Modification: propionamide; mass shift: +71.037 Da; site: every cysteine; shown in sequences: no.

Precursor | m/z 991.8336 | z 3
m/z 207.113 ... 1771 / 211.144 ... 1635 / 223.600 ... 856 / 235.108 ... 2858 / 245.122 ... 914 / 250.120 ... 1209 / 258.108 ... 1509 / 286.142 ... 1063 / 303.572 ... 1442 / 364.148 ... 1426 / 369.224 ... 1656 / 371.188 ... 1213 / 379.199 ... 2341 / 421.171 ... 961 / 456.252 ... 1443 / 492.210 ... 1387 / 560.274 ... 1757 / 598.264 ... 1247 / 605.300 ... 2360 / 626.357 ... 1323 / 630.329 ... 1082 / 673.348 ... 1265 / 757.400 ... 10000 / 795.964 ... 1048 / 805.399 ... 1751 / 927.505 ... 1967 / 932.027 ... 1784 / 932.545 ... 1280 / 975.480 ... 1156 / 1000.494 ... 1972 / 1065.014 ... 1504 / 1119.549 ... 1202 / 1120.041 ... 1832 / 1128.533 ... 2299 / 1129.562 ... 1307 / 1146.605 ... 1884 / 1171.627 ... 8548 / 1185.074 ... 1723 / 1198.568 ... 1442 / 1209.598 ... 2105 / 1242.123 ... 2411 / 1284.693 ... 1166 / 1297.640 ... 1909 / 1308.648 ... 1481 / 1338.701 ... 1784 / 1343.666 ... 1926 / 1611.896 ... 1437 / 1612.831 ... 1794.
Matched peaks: 369.224 is y(3) +PPR, 456.252 is y(4) +S, 757.400 is y(7) +PGF, 379.199 is y(7)^2, 927.505 is y(9) +GL, 1171.627 is y(11) +PF, 1343.666 is y(13) +GD, 1128.533 is y(20)^2, 1185.074 is y(21)^2 +L, 235.108 is b(2) +YA, 364.148 is b(3) +E, 492.210 is b(4) +Q, 605.300 is b(5) +L, 975.480 is b(8) +LQE, 1119.549 is y(20)-18^2, 1120.041 is y(20)-17^2, 207.113 is a(2), 211.144 is internal LP, 258.108 is internal EQ, 421.171 is internal QEY
Plausible peptides: {"YAEQLLQEYVQHQGDPFGLPGFSPPR": "90%"}
PTMs: none; Precursor mass error: +11.2 ppm; Intensity explained: 55%; Backbone bonds with an ion: 12 of 25; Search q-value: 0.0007; Measured neutral mass: 2972.479 Da; Stretches of unproven order: Y1-A2, Q7-E8, Y9-Q13, G14-D15, P16-F17, G18-L19, P20-F22, P24-R26

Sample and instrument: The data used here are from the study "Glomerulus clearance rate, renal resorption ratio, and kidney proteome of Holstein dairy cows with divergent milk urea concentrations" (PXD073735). In terms of species, the sample is from Bos taurus. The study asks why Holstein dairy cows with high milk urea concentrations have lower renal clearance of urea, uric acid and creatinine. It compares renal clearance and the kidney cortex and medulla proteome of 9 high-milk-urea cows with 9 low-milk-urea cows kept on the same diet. Experimental condition: strain: German Holstein; material: kidney cortex and medulla; medium: total mixed ration, 15% crude protein. The sample was digested using trypsin. Spectra from Q Exactive HF.